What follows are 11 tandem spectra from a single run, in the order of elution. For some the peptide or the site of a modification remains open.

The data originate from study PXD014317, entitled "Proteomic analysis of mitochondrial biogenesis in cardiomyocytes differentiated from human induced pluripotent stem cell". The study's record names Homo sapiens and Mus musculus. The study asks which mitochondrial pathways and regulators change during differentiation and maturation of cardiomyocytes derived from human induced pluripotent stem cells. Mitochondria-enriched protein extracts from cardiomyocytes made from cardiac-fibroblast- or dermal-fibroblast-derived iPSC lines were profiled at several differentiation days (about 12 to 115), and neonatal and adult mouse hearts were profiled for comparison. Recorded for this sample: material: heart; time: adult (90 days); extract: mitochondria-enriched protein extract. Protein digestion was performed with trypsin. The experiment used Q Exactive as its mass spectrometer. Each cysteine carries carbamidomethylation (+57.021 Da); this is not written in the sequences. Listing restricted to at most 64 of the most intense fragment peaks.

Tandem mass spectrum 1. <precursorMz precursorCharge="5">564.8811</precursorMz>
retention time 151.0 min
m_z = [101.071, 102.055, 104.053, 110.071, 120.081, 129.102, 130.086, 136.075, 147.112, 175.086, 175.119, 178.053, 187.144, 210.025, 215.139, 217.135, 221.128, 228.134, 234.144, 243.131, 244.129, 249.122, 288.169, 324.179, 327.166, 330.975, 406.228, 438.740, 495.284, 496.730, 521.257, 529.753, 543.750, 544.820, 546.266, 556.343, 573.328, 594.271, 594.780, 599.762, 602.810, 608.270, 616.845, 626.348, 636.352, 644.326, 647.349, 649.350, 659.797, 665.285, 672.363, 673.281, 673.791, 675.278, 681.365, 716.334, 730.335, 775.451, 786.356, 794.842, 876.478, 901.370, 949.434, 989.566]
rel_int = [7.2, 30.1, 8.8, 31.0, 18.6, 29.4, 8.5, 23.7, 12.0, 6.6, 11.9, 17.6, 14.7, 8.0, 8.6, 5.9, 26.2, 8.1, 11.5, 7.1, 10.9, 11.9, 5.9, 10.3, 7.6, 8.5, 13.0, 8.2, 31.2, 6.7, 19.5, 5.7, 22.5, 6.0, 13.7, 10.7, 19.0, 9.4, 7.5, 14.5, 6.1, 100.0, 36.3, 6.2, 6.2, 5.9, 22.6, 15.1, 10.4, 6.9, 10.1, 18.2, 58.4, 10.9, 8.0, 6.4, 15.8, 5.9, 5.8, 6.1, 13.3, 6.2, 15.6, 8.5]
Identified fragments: [(147.112, "y1+ +K"), (234.144, "y2+ +S"), (406.228, "y4+ +AT"), (521.257, "y5+ +D"), (649.350, "y6+ +K"), (876.478, "y8+ +NL"), (438.740, "y8++"), (989.566, "y9+ +I"), (495.284, "y9++"), (544.820, "y10++ +V"), (573.328, "y11++ +G"), (616.845, "y12++ +S"), (681.365, "y13++ +E"), (949.434, "b8+"), (543.750, "b9++ +H"), (608.270, "b10++ +E"), (673.791, "b11++ +M"), (730.335, "b12++ +I"), (129.102, "y1-H2O+"), (130.086, "y1-NH3+"), (672.363, "y13-H2O++"), (599.762, "b10-NH3++"), (215.139, "internal IE-CO"), (228.134, "internal IN"), (243.131, "internal IE"), (244.129, "internal KD"), (102.055, "imm E"), (104.053, "imm M"), (110.071, "imm H"), (136.075, "imm Y")]
Candidates:
* TREGNDLYHEMIESGVINLKDATSK (confidence 99%)
Modified residues: none | Monoisotopic mass: 2819.3760 Da | Backbone bonds with an ion: 15 of 24 | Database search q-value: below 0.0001 | Observed mass: 2819.369 Da

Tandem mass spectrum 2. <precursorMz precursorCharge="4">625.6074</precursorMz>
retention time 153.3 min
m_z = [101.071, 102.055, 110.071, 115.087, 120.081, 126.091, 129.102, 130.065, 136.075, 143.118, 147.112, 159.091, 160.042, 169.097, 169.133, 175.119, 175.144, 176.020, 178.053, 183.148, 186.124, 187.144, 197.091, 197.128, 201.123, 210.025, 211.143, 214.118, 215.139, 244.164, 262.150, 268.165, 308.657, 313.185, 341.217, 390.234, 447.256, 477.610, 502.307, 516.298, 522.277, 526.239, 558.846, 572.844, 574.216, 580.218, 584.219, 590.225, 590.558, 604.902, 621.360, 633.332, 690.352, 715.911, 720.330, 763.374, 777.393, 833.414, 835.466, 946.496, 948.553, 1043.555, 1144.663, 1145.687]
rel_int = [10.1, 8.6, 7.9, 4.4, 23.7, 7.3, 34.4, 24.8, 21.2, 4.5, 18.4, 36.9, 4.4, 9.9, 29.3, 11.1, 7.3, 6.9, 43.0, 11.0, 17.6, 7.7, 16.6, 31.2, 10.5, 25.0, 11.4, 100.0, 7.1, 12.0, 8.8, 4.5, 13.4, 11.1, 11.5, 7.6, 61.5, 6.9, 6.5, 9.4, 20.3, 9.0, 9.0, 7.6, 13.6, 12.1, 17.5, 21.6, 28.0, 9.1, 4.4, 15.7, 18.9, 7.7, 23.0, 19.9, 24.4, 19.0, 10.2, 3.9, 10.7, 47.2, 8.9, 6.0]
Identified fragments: [(147.112, "y1+ +K"), (244.164, "y2+ +P"), (720.330, "y6+"), (833.414, "y7+ +I"), (946.496, "y8+ +L"), (1043.555, "y9+ +P"), (522.277, "y9++"), (214.118, "b2+ +VN"), (313.185, "b3+ +V"), (129.102, "y1-H2O+"), (197.091, "b2-NH3+"), (186.124, "a2+"), (101.071, "imm Q"), (110.071, "imm H")]
Candidates:
* VNVPVIGGHAGKTIIPLISQCTPK (confidence 90%)
Modified residues: only the fixed ones | Monoisotopic mass: 2498.4043 Da | Backbone bonds with an ion: 8 of 23 | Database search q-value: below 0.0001 | Observed mass: 2498.400 Da

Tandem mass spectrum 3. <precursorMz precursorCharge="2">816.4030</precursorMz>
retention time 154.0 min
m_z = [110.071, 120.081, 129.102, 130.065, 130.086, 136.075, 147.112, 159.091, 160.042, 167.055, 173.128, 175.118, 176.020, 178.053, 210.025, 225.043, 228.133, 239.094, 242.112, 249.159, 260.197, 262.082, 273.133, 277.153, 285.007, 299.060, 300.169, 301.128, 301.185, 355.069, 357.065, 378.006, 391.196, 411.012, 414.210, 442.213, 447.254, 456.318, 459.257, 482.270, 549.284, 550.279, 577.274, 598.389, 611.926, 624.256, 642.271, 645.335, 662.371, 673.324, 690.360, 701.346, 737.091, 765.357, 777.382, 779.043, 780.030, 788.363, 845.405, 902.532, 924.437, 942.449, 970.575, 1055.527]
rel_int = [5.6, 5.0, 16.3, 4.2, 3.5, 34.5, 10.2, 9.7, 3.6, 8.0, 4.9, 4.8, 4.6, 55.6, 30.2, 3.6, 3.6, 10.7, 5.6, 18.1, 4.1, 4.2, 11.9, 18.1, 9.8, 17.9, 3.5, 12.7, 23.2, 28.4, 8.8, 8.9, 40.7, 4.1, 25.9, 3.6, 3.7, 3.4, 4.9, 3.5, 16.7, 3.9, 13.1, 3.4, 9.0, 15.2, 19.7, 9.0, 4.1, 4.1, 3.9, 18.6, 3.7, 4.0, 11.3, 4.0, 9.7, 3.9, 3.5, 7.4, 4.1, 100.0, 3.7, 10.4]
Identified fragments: [(147.112, "y1+ +K"), (301.185, "y3+ +PG"), (701.346, "y7+"), (788.363, "y8+ +S"), (845.405, "y9+ +G"), (942.449, "y10+ +P"), (1055.527, "y11+ +L"), (277.153, "b2+ +YL"), (391.196, "b3+ +N"), (577.274, "b4+ +W"), (690.360, "b5+ +L"), (129.102, "y1-H2O+"), (130.086, "y1-NH3+"), (924.437, "y10-H2O+"), (673.324, "b5-NH3+"), (249.159, "a2+"), (549.284, "a4+"), (228.133, "internal LN"), (242.112, "internal PGS"), (273.133, "internal NW-CO"), (300.169, "internal WL"), (301.128, "internal NW"), (414.210, "internal LNW"), (136.075, "imm Y"), (159.091, "imm W")]
Candidates:
* YLNWLPGSPSSEPGK (confidence 99%)
Modified residues: none | Monoisotopic mass: 1630.7991 Da | Backbone bonds with an ion: 9 of 14 | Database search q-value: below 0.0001 | Protein's organism: Mus musculus | Observed mass: 1630.791 Da

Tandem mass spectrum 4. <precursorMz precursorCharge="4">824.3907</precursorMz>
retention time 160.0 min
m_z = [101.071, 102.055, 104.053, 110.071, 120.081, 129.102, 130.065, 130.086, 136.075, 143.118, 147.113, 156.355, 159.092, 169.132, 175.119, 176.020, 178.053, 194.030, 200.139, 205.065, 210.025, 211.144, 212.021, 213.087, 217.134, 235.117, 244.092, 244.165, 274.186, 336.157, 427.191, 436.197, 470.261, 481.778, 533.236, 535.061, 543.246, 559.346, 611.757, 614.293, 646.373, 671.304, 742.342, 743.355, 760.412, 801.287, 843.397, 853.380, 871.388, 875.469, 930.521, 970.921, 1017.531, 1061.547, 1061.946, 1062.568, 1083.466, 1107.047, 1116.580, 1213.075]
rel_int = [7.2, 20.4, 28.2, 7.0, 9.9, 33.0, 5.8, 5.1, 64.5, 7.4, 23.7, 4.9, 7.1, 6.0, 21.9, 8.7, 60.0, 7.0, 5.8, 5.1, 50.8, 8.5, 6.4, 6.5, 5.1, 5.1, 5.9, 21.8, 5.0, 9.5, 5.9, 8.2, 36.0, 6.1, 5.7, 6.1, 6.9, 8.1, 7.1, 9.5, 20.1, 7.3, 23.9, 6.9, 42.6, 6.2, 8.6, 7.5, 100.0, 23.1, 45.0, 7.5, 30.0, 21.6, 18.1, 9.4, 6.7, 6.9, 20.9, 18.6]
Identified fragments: [(147.113, "y1+ +K"), (559.346, "y5+"), (646.373, "y6+ +S"), (760.412, "y7+ +N"), (930.521, "y9+ +GL"), (1061.547, "y10+ +M"), (543.246, "b4+"), (671.304, "b5+ +Q"), (336.157, "b5++"), (742.342, "b6+ +A"), (871.388, "b7+ +E"), (436.197, "b7++"), (1083.466, "b9+ +PD"), (129.102, "y1-H2O+"), (130.086, "y1-NH3+"), (853.380, "b7-H2O+"), (427.191, "b7-H2O++"), (533.236, "b9-H2O++"), (970.921, "b18-NH3++"), (101.071, "a1+"), (213.087, "internal PD"), (102.055, "imm E"), (104.053, "imm M"), (136.075, "imm Y")]
Candidates:
* QREEQAEPDGTEDADKSAYLMGLNSADLLK (confidence 90%)
Modified residues: none | Monoisotopic mass: 3293.5358 Da | Backbone bonds with an ion: 11 of 29 | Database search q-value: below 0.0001 | Observed mass: 3293.534 Da

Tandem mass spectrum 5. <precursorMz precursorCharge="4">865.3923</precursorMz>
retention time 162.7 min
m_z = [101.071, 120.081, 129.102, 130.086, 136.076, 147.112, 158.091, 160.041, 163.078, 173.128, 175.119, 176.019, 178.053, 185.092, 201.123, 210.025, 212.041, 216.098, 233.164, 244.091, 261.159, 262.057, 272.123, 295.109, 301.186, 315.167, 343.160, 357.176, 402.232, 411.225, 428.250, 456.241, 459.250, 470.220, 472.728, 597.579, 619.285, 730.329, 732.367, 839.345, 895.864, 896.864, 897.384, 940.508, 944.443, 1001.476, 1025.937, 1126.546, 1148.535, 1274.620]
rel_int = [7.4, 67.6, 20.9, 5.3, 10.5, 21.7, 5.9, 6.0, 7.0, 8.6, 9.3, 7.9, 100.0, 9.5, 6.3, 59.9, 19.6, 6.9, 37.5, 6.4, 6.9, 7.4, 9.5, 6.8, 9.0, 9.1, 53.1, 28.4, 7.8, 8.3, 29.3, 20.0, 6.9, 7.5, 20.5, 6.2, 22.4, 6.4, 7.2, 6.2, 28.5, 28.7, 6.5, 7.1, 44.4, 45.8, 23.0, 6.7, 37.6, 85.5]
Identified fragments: [(147.112, "y1+ +K"), (402.232, "y4+ +PGT"), (459.250, "y5+ +G"), (619.285, "y6+ +C"), (732.367, "y7+ +I"), (944.443, "y9+ +PD"), (472.728, "y9++"), (1001.476, "y10+ +G"), (1148.535, "y11+ +F"), (261.159, "b2+ +LF"), (1025.937, "b18++"), (129.102, "y1-H2O+"), (130.086, "y1-NH3+"), (233.164, "a2+"), (357.176, "internal LDQ"), (470.220, "internal PSGLD"), (101.071, "imm Q"), (120.081, "imm F"), (136.076, "imm Y")]
Candidates:
* LFPSGLDQKDM[Oxidation]HGDSEYNIM[Oxidation]FGPDICGPGTK (confidence 90%)
Modified residues: oxidation on M11 and oxidation on M20 | Monoisotopic mass: 3457.5265 Da | Backbone bonds with an ion: 10 of 30 | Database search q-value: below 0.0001 | Protein's organism: Mus musculus | Observed mass: 3457.540 Da
Probably mixed in: VGDAIPSVEVFEGEPGK/2 at m/z 865.43, with b3+ 272.123, y3+ 301.186, b4+ 343.160, b5+ 456.241, y12+ 1274.620

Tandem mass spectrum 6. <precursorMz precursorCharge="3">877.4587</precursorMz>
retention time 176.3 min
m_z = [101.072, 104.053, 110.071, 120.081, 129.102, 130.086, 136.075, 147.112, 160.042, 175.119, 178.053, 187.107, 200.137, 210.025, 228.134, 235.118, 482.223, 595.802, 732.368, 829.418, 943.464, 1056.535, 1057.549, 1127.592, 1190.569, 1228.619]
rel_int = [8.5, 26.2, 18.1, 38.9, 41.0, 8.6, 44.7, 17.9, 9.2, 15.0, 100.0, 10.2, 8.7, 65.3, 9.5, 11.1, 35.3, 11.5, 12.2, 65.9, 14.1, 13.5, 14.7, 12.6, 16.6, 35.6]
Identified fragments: [(147.112, "y1+ +K"), (482.223, "y4+ +GYD"), (732.368, "y6+ +HI"), (829.418, "y7+ +P"), (943.464, "y8+ +N"), (1056.535, "y9+ +L"), (1127.592, "y10+ +A"), (1228.619, "y11+ +T"), (228.134, "b2+ +IN"), (1190.569, "b10+"), (595.802, "b10++"), (129.102, "y1-H2O+"), (130.086, "y1-NH3+"), (200.137, "a2+"), (235.118, "internal PH"), (104.053, "imm M"), (110.071, "imm H"), (136.075, "imm Y")]
Candidates:
* INKLMNESLM[Oxidation]LVTALNPHIGYDK (confidence 45%)
* INKLM[Oxidation]NESLMLVTALNPHIGYDK (confidence 45%)
Observed mass: 2629.354 Da

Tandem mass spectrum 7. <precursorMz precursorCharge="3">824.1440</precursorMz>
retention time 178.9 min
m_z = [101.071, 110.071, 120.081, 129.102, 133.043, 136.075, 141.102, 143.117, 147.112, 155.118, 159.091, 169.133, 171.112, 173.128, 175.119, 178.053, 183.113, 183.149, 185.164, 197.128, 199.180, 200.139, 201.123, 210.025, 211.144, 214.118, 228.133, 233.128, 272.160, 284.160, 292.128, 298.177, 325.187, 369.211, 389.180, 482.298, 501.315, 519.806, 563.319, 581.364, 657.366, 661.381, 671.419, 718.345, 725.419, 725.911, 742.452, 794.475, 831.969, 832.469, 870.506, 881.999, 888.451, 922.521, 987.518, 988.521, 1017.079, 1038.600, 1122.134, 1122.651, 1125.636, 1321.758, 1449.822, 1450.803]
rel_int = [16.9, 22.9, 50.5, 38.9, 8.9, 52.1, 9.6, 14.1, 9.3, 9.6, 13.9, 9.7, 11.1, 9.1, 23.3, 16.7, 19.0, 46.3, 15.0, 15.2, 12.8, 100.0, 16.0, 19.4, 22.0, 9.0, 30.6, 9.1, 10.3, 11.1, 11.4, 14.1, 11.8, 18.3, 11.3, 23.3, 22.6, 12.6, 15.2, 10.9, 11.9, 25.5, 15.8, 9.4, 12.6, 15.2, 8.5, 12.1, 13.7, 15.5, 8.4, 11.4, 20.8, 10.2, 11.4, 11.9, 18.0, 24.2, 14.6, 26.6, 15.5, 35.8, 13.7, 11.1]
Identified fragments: [(147.112, "y1+ +K"), (501.315, "y4+ +PTR"), (671.419, "y6+ +GL"), (742.452, "y7+ +A"), (870.506, "y8+ +Q"), (1038.600, "y10+ +PA"), (519.806, "y10++"), (1125.636, "y11+ +S"), (563.319, "y11++"), (1321.758, "y13+ +PV"), (661.381, "y13++"), (1449.822, "y15+ +GA"), (725.419, "y15++"), (831.969, "y17++ +NV"), (1017.079, "y21++"), (1122.134, "y23++ +PI"), (228.133, "b2+ +NL"), (325.187, "b3+ +P"), (922.521, "b9+"), (129.102, "y1-H2O+"), (200.139, "a2+"), (272.160, "internal ISA"), (284.160, "internal PVS"), (298.177, "internal PIS"), (369.211, "internal PISA"), (482.298, "internal PISAL"), (581.364, "internal PISALV"), (101.071, "imm Q"), (832.469, "y17++ 13C")]
Candidates:
* NLPISALVNVGAPVSPAQAGLPTRK (confidence 99%)
Modified residues: none | Monoisotopic mass: 2469.4067 Da | Backbone bonds with an ion: 14 of 24 | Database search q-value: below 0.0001 | Protein's organism: Mus musculus | Observed mass: 2469.410 Da

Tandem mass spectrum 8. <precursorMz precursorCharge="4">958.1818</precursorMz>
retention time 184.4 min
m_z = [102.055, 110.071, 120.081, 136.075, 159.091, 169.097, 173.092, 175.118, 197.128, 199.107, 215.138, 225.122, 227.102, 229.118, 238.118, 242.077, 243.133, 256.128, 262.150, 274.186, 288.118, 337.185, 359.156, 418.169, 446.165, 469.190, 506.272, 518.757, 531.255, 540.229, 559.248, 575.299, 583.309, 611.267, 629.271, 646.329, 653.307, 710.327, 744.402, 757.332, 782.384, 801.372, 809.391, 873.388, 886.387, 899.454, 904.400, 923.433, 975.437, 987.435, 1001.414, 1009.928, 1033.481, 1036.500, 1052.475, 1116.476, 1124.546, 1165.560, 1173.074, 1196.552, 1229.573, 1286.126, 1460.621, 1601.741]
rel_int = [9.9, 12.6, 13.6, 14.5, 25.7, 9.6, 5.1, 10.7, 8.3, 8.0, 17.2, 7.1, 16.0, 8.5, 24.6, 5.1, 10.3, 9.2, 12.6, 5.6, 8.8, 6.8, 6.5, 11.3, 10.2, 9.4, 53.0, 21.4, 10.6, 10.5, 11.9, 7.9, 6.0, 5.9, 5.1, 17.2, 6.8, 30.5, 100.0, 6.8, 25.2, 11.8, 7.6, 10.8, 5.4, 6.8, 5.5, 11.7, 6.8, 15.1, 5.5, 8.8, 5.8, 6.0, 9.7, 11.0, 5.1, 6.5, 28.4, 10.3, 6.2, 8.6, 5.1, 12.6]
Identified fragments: [(175.118, "y1+ +R"), (262.150, "y2+ +S"), (506.272, "y4+ +PF"), (653.307, "y5+ +M[Oxidation]"), (710.327, "y6+ +G"), (873.388, "y7+ +Y"), (987.435, "y8+ +N"), (1116.476, "y9+ +E"), (1229.573, "y10+ +L"), (446.165, "b4+"), (559.248, "b5+ +L"), (1009.928, "b18++"), (646.329, "y6-CH4SO+"), (809.391, "y7-CH4SO+"), (923.433, "y8-CH4SO+"), (1052.475, "y9-CH4SO+"), (1165.560, "y10-CH4SO+"), (242.077, "b3-H2O+"), (1001.414, "b18-NH3++"), (418.169, "a4+"), (531.255, "a5+"), (238.118, "internal PAS-H2O"), (256.128, "internal PAS"), (359.156, "internal TEQ"), (583.309, "internal PASVVE"), (102.055, "imm E"), (110.071, "imm H"), (120.081, "imm F"), (136.075, "imm Y"), (159.091, "imm W")]
Candidates:
* GSDWLGDQDAIHYMTEQAPASVVELENYGM[Oxidation]PFSR (confidence 90%)
Modified residues: oxidation on M30 | Monoisotopic mass: 3828.7036 Da | Backbone bonds with an ion: 12 of 33 | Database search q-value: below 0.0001 | Protein's organism: Mus musculus | Observed mass: 3828.698 Da

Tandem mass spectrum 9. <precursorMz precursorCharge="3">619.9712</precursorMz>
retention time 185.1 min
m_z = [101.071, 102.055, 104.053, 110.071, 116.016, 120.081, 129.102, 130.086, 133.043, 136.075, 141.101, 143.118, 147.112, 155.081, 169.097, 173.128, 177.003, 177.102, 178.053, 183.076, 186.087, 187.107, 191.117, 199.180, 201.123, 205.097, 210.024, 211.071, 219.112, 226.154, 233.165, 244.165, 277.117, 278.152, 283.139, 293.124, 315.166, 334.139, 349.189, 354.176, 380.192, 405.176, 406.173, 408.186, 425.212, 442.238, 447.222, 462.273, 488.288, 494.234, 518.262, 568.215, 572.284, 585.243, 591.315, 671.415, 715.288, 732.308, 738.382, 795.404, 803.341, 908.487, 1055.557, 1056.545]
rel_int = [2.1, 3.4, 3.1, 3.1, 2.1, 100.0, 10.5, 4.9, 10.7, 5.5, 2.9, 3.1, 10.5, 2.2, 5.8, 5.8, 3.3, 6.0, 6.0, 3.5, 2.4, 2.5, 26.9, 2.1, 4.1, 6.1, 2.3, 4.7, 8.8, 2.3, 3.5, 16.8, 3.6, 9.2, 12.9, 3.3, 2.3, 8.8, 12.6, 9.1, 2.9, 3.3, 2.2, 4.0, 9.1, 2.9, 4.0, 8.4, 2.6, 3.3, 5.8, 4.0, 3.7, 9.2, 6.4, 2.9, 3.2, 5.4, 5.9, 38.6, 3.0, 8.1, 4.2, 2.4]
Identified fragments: [(147.112, "y1+ +K"), (278.152, "y2+ +M"), (349.189, "y3+ +A"), (462.273, "y4+ +I"), (591.315, "y5+ +E"), (738.382, "y6+ +F"), (795.404, "y7+ +G"), (908.487, "y8+ +L"), (1055.557, "y9+ +F"), (219.112, "b2+ +AF"), (572.284, "b6+"), (803.341, "b8+ +AC"), (129.102, "y1-H2O+"), (130.086, "y1-NH3+"), (191.117, "a2+"), (141.101, "internal PA-CO"), (169.097, "internal PA"), (177.102, "internal GF-CO"), (186.087, "internal AN"), (205.097, "internal GF"), (277.117, "internal FE"), (283.139, "internal PAN"), (334.139, "internal GFE"), (354.176, "internal PANA"), (425.212, "internal PANAA"), (447.222, "internal LGFE"), (585.243, "internal PANAAC"), (102.055, "imm E"), (104.053, "imm M"), (120.081, "imm F"), (133.043, "imm C(cam)")]
Candidates:
* AFPANAACFLGFEIAMK (confidence 98%)
Modified residues: only the fixed ones | Monoisotopic mass: 1856.8953 Da | Backbone bonds with an ion: 11 of 16 | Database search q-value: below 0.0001 | Protein's organism: Mus musculus | Observed mass: 1856.892 Da

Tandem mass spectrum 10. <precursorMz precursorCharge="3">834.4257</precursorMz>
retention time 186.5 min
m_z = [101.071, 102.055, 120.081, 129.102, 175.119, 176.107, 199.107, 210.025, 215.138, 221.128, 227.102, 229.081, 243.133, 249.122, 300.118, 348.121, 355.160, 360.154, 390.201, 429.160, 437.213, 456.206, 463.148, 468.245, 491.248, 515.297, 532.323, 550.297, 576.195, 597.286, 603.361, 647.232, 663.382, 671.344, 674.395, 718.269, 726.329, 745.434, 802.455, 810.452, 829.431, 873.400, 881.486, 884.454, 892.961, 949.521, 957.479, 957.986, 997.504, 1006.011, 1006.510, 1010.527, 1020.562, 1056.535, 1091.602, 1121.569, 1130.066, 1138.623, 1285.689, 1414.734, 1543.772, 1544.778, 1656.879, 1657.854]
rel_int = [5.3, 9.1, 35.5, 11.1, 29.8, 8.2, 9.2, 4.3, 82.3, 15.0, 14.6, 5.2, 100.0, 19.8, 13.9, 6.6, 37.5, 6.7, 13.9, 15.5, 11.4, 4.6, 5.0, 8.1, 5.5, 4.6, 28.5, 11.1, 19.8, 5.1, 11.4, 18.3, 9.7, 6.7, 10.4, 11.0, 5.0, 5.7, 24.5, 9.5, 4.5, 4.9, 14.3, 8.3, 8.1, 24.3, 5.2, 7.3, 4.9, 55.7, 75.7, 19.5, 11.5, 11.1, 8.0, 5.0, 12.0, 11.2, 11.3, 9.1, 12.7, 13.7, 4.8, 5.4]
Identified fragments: [(175.119, "y1+ +R"), (437.213, "y3+ +FD"), (550.297, "y4+ +L"), (663.382, "y5+ +L"), (810.452, "y6+ +F"), (881.486, "y7+ +A"), (1010.527, "y8+ +E"), (1138.623, "y9+ +K"), (1285.689, "y10+ +F"), (1414.734, "y11+ +E"), (1543.772, "y12+ +E"), (892.961, "y14++ +QI"), (957.479, "y15++ +E"), (1006.011, "y16++ +P"), (1056.535, "y17++ +T"), (1130.066, "y18++ +F"), (243.133, "b2+ +IE"), (390.201, "b3+ +F"), (491.248, "b4+ +T"), (884.454, "y14-NH3++"), (997.504, "y16-NH3++"), (215.138, "a2+"), (199.107, "internal TP"), (221.128, "internal FT-CO"), (227.102, "internal PE"), (249.122, "internal FT"), (355.160, "internal PEQ"), (456.206, "internal TPEQ"), (468.245, "internal PEQI"), (597.286, "internal PEQIE"), (726.329, "internal PEQIEE"), (101.071, "imm Q"), (102.055, "imm E"), (120.081, "imm F"), (957.986, "y15++ 13C"), (1006.510, "y16++ 13C"), (1544.778, "y12+ 13C")]
Candidates:
* IEFTPEQIEEFKEAFLLFDR (confidence 99%)
Modified residues: none | Monoisotopic mass: 2500.2526 Da | Backbone bonds with an ion: 16 of 19 | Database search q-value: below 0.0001 | Protein's organism: Mus musculus | Observed mass: 2500.255 Da

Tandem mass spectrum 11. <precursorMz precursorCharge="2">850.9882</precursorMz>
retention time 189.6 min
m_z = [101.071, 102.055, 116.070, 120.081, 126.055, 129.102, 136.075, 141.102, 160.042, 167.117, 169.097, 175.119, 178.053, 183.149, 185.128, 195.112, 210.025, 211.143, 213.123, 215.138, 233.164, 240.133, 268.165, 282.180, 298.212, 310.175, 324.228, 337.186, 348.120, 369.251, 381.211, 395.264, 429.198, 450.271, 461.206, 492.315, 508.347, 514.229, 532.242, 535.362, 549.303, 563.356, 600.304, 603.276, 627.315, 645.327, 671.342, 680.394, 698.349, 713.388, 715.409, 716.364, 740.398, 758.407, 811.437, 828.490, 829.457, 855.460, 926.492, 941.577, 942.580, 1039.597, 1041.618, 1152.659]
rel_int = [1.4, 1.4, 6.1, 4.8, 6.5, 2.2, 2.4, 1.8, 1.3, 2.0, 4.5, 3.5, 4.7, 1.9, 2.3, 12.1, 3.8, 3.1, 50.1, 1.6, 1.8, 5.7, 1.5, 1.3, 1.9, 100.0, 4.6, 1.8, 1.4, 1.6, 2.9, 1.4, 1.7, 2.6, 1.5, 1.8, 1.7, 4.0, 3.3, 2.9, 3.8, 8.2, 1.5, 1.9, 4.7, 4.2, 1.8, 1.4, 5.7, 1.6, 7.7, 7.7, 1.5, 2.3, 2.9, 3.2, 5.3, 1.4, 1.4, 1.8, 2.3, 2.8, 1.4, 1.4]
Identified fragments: [(116.070, "y1+ +P"), (213.123, "y2+ +P"), (310.175, "y3+ +P"), (381.211, "y4+ +A"), (549.303, "y6+ +PA"), (185.128, "b2+ +IA"), (298.212, "b3+ +L"), (645.327, "b6+ +TMD"), (758.407, "b7+ +L"), (829.457, "b8+ +A"), (926.492, "b9+ +P"), (1039.597, "b10+ +L"), (1152.659, "b11+ +L"), (195.112, "y2-H2O+"), (167.117, "b2-H2O+"), (627.315, "b6-H2O+"), (740.398, "b7-H2O+"), (811.437, "b8-H2O+"), (141.102, "internal AP-CO"), (169.097, "internal AP"), (183.149, "internal PL-CO"), (211.143, "internal PL"), (215.138, "internal LT"), (240.133, "internal PAA"), (282.180, "internal LAP"), (324.228, "internal PLL"), (337.186, "internal PAAP"), (348.120, "internal TMD"), (395.264, "internal LAPL"), (461.206, "internal LTMD"), (492.315, "internal PLLPA"), (563.356, "internal PLLPAA")]
Candidates:
* IALTMDLAPLLPAAPPP (confidence 99%)
Modified residues: none | Monoisotopic mass: 1699.9583 Da | Backbone bonds with an ion: 12 of 16 | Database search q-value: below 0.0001 | Protein's organism: Mus musculus | Observed mass: 1699.962 Da